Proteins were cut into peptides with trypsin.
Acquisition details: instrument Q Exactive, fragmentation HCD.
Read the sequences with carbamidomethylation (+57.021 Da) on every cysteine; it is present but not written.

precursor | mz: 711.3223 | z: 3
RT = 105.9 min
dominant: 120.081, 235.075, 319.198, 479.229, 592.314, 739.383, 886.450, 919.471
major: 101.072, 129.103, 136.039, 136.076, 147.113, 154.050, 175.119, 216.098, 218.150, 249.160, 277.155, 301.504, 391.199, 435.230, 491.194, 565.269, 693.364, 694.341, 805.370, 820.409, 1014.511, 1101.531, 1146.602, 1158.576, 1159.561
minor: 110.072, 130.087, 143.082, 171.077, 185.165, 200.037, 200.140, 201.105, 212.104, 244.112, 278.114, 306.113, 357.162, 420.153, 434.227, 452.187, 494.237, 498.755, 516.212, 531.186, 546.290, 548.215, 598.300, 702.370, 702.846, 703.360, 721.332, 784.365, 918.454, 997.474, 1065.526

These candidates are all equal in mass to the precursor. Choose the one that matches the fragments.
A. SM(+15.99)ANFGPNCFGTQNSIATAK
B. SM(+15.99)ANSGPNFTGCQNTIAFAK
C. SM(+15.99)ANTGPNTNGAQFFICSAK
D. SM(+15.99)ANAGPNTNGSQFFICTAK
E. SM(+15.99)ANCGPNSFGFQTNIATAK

Candidate D: SM(+15.99)ANAGPNTNGSQFFICTAK. Count the b and y ions that match: 6 for A, 5 for B, 5 for C, 15 for D and 6 for E.

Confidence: very strong, 99%
Ion assignments: 886.450 (y7) | 120.081 (imm(F)) | 479.229 (y4) | 739.383 (y6) | 235.075 (b2) | 592.314 (y5) | 319.198 (y3) | 147.113 (y1) | 1158.576 (y10) | 218.150 (y2) | 1014.511 (y8) | 101.072 (imm(Q)) | 129.103 (y1-H2O) | 491.194 (b5) | 1101.531 (y9) | 216.098 (int. NT) | 306.113 (b3) | 200.140 (y2-H2O) | 212.104 (int. PN) | 997.474 (y8-NH3) | 171.077 (b2-CH4SO) | 531.186 (b6-NH3) | 130.087 (y1-NH3) | 548.215 (b6) | 498.755 (y8-H2O++) | 420.153 (b4) | 278.114 (a3) | 784.365 (y14-NH3++)